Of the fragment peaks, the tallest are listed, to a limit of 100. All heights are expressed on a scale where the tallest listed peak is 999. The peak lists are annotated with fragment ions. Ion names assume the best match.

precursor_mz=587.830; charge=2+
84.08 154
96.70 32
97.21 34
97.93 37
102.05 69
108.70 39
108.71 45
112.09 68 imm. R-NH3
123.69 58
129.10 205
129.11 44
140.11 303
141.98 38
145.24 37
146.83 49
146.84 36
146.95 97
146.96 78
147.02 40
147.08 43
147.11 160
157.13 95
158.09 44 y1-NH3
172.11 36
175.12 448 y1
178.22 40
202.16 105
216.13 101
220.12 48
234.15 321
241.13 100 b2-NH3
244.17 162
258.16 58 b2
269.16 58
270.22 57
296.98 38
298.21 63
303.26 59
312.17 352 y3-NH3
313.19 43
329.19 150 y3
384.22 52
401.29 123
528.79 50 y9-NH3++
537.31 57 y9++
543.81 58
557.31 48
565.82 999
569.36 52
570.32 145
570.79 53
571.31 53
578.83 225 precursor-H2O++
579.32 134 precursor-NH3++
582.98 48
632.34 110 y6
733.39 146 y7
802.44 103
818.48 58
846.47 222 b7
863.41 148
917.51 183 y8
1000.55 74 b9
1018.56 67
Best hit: TRK(+56.03)TTTTPGR 0.90
Modifications: propionylation on K3; Molecular formula: C48H87N17O17; Backbone bonds with an ion: 6 of 9; Organism: Homo sapiens; Observed mass: 1173.645 Da

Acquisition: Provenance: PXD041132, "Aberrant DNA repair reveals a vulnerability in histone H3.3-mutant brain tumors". The sample was obtained from Homo sapiens. Sample conditions: strain: U2OS; material: cells (histone gel bands from total extract). The protein sample was treated with trypsin for digestion. The mass spectrometer used was Q Exactive HF, with HCD as the fragmentation method.